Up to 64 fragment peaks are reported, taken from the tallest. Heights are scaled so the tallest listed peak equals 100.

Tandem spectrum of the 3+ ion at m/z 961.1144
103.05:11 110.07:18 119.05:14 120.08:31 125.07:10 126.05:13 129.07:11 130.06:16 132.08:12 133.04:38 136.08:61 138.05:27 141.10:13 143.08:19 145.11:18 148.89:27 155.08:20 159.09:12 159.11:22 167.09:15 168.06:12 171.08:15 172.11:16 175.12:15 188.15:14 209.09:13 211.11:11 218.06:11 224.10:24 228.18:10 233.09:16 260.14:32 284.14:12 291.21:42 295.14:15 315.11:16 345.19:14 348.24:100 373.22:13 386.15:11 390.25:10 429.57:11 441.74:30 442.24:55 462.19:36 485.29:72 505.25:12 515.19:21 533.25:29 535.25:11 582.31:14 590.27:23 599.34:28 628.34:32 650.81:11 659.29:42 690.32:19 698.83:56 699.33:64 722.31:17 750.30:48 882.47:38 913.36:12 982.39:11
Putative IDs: {"(+144.10)-DLC(+57.02)GC(+57.02)YSVSSVLPGC(+57.02)AEPWNHGK(+144.10)": "confident, 99%"}
PTMs: an iTRAQ 4-plex tag on the N-terminus, carbamidomethylation on C3, carbamidomethylation on C5, carbamidomethylation on C15 and an iTRAQ 4-plex tag on K23
Chemical formula: C118[13C]6H189N33[15N]2O38S3
Monoisotopic mass: 2880.3237 Da
Explained intensity: 59%
Protein: Immunoglobulin heavy constant alpha 1 (IGHA1, P01876)
Protein's organism: Homo sapiens
Order not fixed by the main ion series: S7-L12, P13-E17, P18-W19
Peak annotations: y2 (348.24), y3 (485.29), y11(2+) M+1 (699.33), imm(Y) (136.08), y11(2+) (698.83), b5 (750.30), y1 (291.21), y6 (882.47), imm(C(cam)) (133.04), b1 (260.14), y6(2+) (441.74), b3 (533.25), y4 (599.34), b4 (590.27), PGC(+57.02)AE internal (515.19), PG internal (155.08), y11-NH3(2+) (690.32), imm(H) (110.07), tag ion (145.11), a5 (722.31), PGC(+57.02) internal (315.11), y4-NH3 (582.31), b2 (373.22), imm(W) (159.09), b6 (913.36), PW internal (284.14), a3 (505.25), b7-H2O (982.39), C(+57.02)G internal (218.06), PGC(+57.02)A internal (386.15)

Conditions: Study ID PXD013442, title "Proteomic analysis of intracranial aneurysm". The sample was sourced from Homo sapiens. Pooled tissue disrupted in liquid nitrogen, lysed in 0.5% SDS/100 mM TEAB, BCA assay; serum pooled and depleted with MARS-14 column; iTRAQ labelling; LC-MS/MS on LTQ Orbitrap. The sample: material: brain vessel tissue; groups in itraq mix: control and three intracranial aneurysm subgroups (pooled). Proteolysis: trypsin. The instrument in this experiment was LTQ Orbitrap; ions were fragmented by HCD.